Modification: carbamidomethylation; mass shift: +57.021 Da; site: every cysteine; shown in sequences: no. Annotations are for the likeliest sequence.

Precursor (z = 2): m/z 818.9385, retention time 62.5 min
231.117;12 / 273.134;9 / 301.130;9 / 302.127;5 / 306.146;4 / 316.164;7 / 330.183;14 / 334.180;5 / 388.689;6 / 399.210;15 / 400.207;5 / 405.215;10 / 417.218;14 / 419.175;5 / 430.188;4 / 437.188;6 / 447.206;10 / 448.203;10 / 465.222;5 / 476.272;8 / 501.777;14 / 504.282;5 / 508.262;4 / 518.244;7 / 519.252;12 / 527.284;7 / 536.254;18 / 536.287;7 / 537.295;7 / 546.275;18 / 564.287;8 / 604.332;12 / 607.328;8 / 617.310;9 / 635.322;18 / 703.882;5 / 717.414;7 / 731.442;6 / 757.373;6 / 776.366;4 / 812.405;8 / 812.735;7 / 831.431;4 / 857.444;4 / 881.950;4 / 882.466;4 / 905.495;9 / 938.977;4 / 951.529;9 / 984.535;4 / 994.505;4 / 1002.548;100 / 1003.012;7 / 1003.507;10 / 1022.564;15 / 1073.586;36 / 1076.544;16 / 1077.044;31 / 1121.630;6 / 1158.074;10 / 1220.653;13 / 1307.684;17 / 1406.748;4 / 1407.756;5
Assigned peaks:
231.117: b(2)
306.146: int SFA
316.164: int FAP
330.183: b(3)
399.210: b(4)-H2O
405.215: int VSFA
417.218: b(4)
476.272: y(4)
501.777: y(9)²⁺
527.284: int PSTLQ
536.287: a(5)
537.295: y(10)²⁺
546.275: b(5)-H2O
564.287: b(5)
604.332: y(5)
607.328: a(6)
617.310: b(6)-H2O
635.322: b(6)
703.882: y(13)²⁺
717.414: y(6)
905.495: y(8)
984.535: y(9)-H2O
1002.548: y(9)
1073.586: y(10)
1220.653: y(11)
1307.684: y(12)
1406.748: y(13)
1407.756: y(13) iso1
Suggested sequence: MVVSFAPSTLQTEVK (confidence 99%)
Modifications: none
Elemental formula: C73H121N17O23S
Theoretical neutral mass: 1635.8542 Da
Mass error: +5.0 ppm
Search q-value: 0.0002
From protein: Elongation factor 1-alpha (EDS130_LOCUS36440, A0A815L9W9)
Location: 276-290
Termini: one end was not made by the enzyme
Order not fixed by the main ion series: M1-V2, S8-T9, T12-K15

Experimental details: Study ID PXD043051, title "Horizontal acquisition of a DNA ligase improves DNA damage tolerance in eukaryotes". The sample under study is from Adineta vaga. Recorded for this sample: material: whole animal soluble protein extract. The protease used was trypsin. Run on timsTOF Pro.